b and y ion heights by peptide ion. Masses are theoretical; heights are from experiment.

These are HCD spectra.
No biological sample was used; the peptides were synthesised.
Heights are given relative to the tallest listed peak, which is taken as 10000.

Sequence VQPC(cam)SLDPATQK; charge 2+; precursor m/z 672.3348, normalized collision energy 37
m=147.113;h=500 [y1]
m=228.134;h=1899 [b2]
m=275.171;h=700 [y2]
m=376.219;h=1700 [y3]
m=447.256;h=300 [y4]
m=544.309;h=10000 [y5]
m=558.771;h=600 [y10++]
m=659.336;h=900 [y6]
m=772.420;h=500 [y7]
m=859.452;h=1700 [y8]
m=1019.483;h=1200 [y9]
m=1116.535;h=1700 [y10]

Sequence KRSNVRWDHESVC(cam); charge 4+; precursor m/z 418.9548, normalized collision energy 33
m=179.048;h=5498 [y1]
m=285.203;h=100 [b2]
m=348.190;h=400 [b8+++]
m=371.228;h=400 [b6++]
m=393.876;h=2500 [b9+++]
m=436.890;h=2400 [b10+++]
m=464.267;h=200 [b7++]
m=465.901;h=2500 [b11+++]
m=486.278;h=400 [b4]
m=521.781;h=10000 [b8++]
m=590.310;h=5498 [b9++]
m=654.831;h=900 [b10++]
m=698.347;h=500 [b11++]

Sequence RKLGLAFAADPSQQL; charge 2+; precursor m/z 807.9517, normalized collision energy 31
m=132.102;h=300 [y1]
m=260.160;h=1300 [y2]
m=285.203;h=200 [b2]
m=388.219;h=500 [y3]
m=398.287;h=300 [b3]
m=429.271;h=200 [b8++]
m=464.790;h=200 [b9++]
m=475.251;h=200 [y4]
m=522.303;h=1700 [b10++]
m=568.393;h=600 [b5]
m=572.304;h=4900 [y5]
m=614.346;h=500 [b12++]
m=639.430;h=900 [b6]
m=678.375;h=1100 [b13++]
m=742.404;h=1500 [b14++]
m=758.368;h=100 [y7]
m=786.498;h=1000 [b7]
m=829.405;h=100 [y8]
m=857.536;h=1000 [b8]
m=928.573;h=1700 [b9]
m=1043.600;h=10000 [b10]
m=1140.652;h=200 [b11]
m=1227.684;h=700 [b12]
m=1355.743;h=1200 [b13]

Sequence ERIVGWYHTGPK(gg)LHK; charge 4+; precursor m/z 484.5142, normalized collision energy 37
m=147.113;h=5298 [y1]
m=284.172;h=5498 [y2]
m=286.151;h=10000 [b2]
m=368.727;h=1600 [y5++]
m=371.206;h=400 [b6++]
m=397.256;h=2400 [y3]
m=399.235;h=9302 [b3]
m=447.761;h=900 [y7++]
m=498.303;h=2300 [b4]
m=516.291;h=800 [y8++]
m=521.267;h=1700 [b8++]
m=555.325;h=8999 [b5]
m=571.791;h=700 [b9++]
m=600.301;h=1400 [b10++]
m=648.828;h=1700 [b11++]
m=690.862;h=700 [y10++]
m=736.446;h=3601 [y5]
m=741.404;h=7700 [b6]
m=793.468;h=2400 [y6]
m=894.516;h=2800 [y7]
m=904.468;h=7900 [b7]
m=1031.574;h=600 [y8]
m=1041.526;h=600 [b8]

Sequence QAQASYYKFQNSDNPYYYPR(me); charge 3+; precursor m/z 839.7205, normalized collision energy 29
m=189.135;h=400 [y1]
m=200.103;h=2700 [b2]
m=286.187;h=2600 [y2]
m=328.162;h=2100 [b3]
m=388.192;h=100 [y5++]
m=399.199;h=500 [b4]
m=436.719;h=4199 [y6++]
m=449.251;h=3501 [y3]
m=486.231;h=100 [b5]
m=493.740;h=500 [y7++]
m=612.314;h=3999 [y4]
m=649.294;h=100 [b6]
m=766.344;h=300 [b13++]
m=775.377;h=2700 [y5]
m=789.355;h=300 [y12++]
m=812.357;h=300 [b7]
m=823.366;h=300 [b14++]
m=853.402;h=1600 [y13++]
m=872.430;h=10000 [y6]
m=934.934;h=1899 [y14++]
m=986.473;h=3000 [y7]
m=1016.465;h=1600 [y15++]
m=1059.981;h=2900 [y16++]
m=1087.521;h=700 [b9]
m=1095.500;h=2900 [y17++]
m=1101.500;h=1801 [y8]
m=1159.529;h=2200 [y18++]
m=1188.532;h=1600 [y9]
m=1195.048;h=700 [y19++]
m=1215.579;h=100 [b10]
m=1302.575;h=2000 [y10]
m=1430.634;h=900 [y11]
m=1577.702;h=1000 [y12]

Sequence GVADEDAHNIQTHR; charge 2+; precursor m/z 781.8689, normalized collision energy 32
m=157.097;h=4299 [b2]
m=175.119;h=5698 [y1]
m=228.134;h=1801 [b3]
m=312.178;h=3101 [y2]
m=343.161;h=1300 [b4]
m=413.226;h=4399 [y3]
m=453.239;h=3101 [y7++]
m=472.204;h=400 [b5]
m=488.757;h=2500 [y8++]
m=541.284;h=6299 [y4]
m=546.271;h=2200 [y9++]
m=587.231;h=1200 [b6]
m=610.792;h=3799 [y10++]
m=654.368;h=3899 [y5]
m=658.268;h=500 [b7]
m=668.305;h=3301 [y11++]
m=694.813;h=1100 [b13++]
m=703.824;h=7300 [y12++]
m=768.411;h=10000 [y6]
m=795.327;h=2300 [b8]
m=905.470;h=8301 [y7]
m=909.370;h=2400 [b9]
m=976.507;h=4900 [y8]
m=1022.454;h=1600 [b10]
m=1091.534;h=3701 [y9]
m=1150.512;h=600 [b11]
m=1220.577;h=1500 [y10]
m=1251.560;h=400 [b12]
m=1335.604;h=1500 [y11]
m=1388.619;h=400 [b13]
m=1406.641;h=1500 [y12]

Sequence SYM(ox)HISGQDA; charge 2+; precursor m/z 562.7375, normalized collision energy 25
m=205.082;h=7002 [y2]
m=251.103;h=1400 [b2]
m=333.140;h=400 [y3]
m=390.162;h=600 [y4]
m=398.138;h=200 [b3]
m=460.700;h=2100 [b8++]
m=477.194;h=1000 [y5]
m=518.214;h=10000 [b9++]
m=519.221;h=200 [y9++]
m=535.197;h=1100 [b4]
m=590.278;h=200 [y6]
m=648.281;h=3899 [b5]
m=727.337;h=300 [y7]
m=735.313;h=3701 [b6]
m=792.334;h=1400 [b7]
m=874.372;h=1500 [y8]
m=920.393;h=6401 [b8]
m=1035.420;h=1000 [b9]

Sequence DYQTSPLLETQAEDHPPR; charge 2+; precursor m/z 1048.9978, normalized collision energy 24
m=175.119;h=800 [y1]
m=272.172;h=1000 [y2]
m=279.098;h=700 [b2]
m=369.224;h=10000 [y3]
m=407.156;h=2600 [b3]
m=506.283;h=4399 [y4]
m=508.204;h=2100 [b4]
m=595.236;h=1500 [b5]
m=621.310;h=600 [y5]
m=751.884;h=6001 [y13++]
m=795.400;h=2300 [y14++]
m=805.373;h=500 [b7]
m=821.390;h=1100 [y7]
m=845.923;h=2200 [y15++]
m=909.953;h=2300 [y16++]
m=918.457;h=1300 [b8]
m=949.449;h=1000 [y8]
m=991.484;h=3201 [y17++]
m=1047.499;h=600 [b9]
m=1050.496;h=3501 [y9]
m=1179.539;h=3999 [y10]
m=1292.623;h=2200 [y11]
m=1502.760;h=9302 [y13]
m=1589.792;h=1000 [y14]
m=1690.839;h=1200 [y15]
m=1728.771;h=3201 [b15]